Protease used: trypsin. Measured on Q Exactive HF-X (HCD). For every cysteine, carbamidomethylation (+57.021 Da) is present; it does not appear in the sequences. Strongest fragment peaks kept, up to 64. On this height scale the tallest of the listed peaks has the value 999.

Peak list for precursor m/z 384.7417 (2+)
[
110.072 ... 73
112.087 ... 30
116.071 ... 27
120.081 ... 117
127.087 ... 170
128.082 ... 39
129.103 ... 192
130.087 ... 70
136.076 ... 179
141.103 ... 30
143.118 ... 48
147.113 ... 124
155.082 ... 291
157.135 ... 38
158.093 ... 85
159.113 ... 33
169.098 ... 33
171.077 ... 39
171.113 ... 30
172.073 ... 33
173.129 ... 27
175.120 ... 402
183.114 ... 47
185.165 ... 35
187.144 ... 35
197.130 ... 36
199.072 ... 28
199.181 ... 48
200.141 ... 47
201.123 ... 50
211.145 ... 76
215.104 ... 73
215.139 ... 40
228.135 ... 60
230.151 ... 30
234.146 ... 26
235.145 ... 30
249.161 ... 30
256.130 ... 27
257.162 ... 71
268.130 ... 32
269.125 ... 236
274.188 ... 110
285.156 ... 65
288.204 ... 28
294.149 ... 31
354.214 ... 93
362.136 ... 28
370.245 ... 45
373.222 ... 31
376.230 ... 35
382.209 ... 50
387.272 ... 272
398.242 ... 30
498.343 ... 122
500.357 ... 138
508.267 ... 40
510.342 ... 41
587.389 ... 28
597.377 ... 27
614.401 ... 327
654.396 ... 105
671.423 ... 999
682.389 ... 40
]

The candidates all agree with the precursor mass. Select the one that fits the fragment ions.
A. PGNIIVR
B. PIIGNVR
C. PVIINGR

A

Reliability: almost certain
Marked peaks:
y6 671.423
y1 175.120
y5 614.401
b2 155.082
y3 387.272
b3 269.125
a2 127.087
y4 500.357
y2 274.188
y6-NH3 654.396
a4 354.214
y1-NH3 158.093
y2-NH3 257.162
internal-GNI 285.156
internal-NI 228.135
b4 382.209
internal-NI-CO 200.141
y3-NH3 370.245
precursor-NH3^2 376.230
internal-GN 172.073
immonium R-NH3 112.087
internal-GNII 398.242
y5-NH3 597.377